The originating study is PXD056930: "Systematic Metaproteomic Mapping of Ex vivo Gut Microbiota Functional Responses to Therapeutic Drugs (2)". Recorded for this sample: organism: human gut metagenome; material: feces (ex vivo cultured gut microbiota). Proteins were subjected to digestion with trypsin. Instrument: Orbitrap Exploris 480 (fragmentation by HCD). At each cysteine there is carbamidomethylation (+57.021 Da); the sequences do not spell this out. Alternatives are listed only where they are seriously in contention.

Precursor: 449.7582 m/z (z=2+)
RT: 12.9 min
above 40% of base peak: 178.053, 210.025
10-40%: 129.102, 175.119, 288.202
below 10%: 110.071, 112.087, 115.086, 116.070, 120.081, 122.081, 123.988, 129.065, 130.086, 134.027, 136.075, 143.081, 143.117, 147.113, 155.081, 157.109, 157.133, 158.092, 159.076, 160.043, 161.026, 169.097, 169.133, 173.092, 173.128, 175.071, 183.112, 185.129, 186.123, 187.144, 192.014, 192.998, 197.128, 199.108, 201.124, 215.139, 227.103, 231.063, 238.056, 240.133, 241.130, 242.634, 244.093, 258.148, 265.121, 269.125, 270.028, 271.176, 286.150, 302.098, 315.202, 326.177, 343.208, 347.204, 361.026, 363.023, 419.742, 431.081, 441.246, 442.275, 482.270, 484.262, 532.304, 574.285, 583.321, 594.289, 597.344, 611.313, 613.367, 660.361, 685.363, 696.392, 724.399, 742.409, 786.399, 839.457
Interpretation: REPVELR
Confidence: 0.90
Chemical formula: C38H67N13O12 | Monoisotopic mass: 897.5032 Da | Precursor error: -1.5 ppm | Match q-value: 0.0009 | Neutral mass: 897.502 Da
Fragment matches: 175.119 (y1) | 288.202 (y2) | 611.313 (b5) | 613.367 (y5) | 441.246 (precursor-NH3^2+) | 158.092 (y1-NH3) | 112.087 (imm(R-NH3)) | 286.150 (b2) | 583.321 (a5) | 157.109 (y1-H2O) | 269.125 (b2-NH3) | 742.409 (y6) | 482.270 (b4) | 724.399 (b6) | 594.289 (b5-NH3) | 271.176 (y2-NH3)